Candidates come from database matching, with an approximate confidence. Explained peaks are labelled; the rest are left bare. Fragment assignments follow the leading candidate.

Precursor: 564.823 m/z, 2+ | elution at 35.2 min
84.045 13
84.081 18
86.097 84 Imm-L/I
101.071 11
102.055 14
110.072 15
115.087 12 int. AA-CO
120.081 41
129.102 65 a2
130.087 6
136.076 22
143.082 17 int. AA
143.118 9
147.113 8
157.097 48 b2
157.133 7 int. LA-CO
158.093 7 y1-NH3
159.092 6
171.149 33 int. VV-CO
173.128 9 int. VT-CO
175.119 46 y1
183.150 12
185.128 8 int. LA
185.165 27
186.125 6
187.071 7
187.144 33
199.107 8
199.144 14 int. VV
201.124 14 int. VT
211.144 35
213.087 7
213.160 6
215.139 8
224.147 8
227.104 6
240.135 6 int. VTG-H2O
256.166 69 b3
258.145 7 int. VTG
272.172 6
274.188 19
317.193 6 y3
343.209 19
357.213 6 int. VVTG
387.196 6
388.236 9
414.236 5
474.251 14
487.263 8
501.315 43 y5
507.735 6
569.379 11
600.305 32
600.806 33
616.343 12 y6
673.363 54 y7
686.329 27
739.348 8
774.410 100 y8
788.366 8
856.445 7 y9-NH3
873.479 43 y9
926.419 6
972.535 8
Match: GVVVTGDLAAAR
ID confidence: 0.99
Chemical formula: C48H85N15O16
Calculated monoisotopic mass: 1127.6299 Da
Intensity explained: 57%
Precursor neutral mass: 1127.631 Da
Stretches of unproven order: G1-V2, L8-A9

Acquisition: The sample material stems from Streptomyces peucetius subsp. caesius. The digestion used trypsin. The fragmentation method was HCD, and the measurements were made on Q Exactive HF.